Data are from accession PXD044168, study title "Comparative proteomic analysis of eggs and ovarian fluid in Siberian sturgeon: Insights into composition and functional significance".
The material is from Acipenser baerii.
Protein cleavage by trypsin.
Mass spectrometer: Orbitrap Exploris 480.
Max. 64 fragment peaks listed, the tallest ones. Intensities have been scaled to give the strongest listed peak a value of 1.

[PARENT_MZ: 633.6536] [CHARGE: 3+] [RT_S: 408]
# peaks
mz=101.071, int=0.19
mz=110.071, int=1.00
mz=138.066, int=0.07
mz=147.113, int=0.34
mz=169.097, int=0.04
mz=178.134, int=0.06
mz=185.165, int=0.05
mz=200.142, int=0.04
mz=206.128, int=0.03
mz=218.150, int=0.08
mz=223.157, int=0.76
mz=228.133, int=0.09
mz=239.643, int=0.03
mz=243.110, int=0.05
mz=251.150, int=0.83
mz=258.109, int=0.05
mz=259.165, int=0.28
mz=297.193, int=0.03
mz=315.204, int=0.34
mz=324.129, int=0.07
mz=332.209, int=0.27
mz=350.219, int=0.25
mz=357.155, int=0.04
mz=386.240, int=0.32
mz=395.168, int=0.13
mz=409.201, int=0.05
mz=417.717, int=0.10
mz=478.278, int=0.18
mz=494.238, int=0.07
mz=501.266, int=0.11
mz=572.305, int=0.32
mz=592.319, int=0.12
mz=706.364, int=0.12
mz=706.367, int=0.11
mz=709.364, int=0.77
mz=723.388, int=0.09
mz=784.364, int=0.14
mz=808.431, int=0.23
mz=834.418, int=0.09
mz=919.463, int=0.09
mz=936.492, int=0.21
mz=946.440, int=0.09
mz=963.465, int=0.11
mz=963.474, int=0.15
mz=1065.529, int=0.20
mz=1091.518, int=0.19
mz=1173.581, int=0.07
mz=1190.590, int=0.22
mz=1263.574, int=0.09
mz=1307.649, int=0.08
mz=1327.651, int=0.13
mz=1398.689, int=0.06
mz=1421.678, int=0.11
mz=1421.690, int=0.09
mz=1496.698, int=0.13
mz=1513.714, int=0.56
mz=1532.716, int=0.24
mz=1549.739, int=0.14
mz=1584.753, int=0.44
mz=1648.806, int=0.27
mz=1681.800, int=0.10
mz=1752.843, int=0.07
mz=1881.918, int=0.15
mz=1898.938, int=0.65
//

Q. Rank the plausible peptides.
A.
- HLVQNNQEQVHADAPAK 99%

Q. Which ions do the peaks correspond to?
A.
ion	m/z
imm. H	110.07
b_2	251.15
y_7	709.36
a_2	223.16
precursor	1898.94
b_13	1513.71
b_14	1584.75
y_1	147.11
y_3	315.20
y_6	572.31
y_4	386.24
y_15	1648.81
b_3-H2O	332.21
b_3	350.22
y_14-NH3	1532.72
y_8	808.43
b_10	1190.59
y_9	936.49
y_10	1065.53
imm. Q	101.07
b_9	1091.52
b_4	478.28
b_14-NH3^2+	784.36
y_14	1549.74
b_13-NH3	1496.70
b_11	1327.65
int. HADA	395.17
b_5	592.32
b_6	706.36
y_5	501.27
b_8	963.47
y_13	1421.68
b_7^2+	417.72
b_15	1681.80
y_9-NH3	919.46
int. VQ	228.13
b_8-NH3	946.44
b_7	834.42
y_2	218.15
int. EQVH	494.24
b_16	1752.84
int. HAD	324.13
b_12	1398.69
b_7-NH3^2+	409.20
int. QN	243.11
int. QE	258.11
y_2-H2O	200.14
int. QNN	357.16
int. AP	169.10
y_3-H2O	297.19
b_4^2+	239.64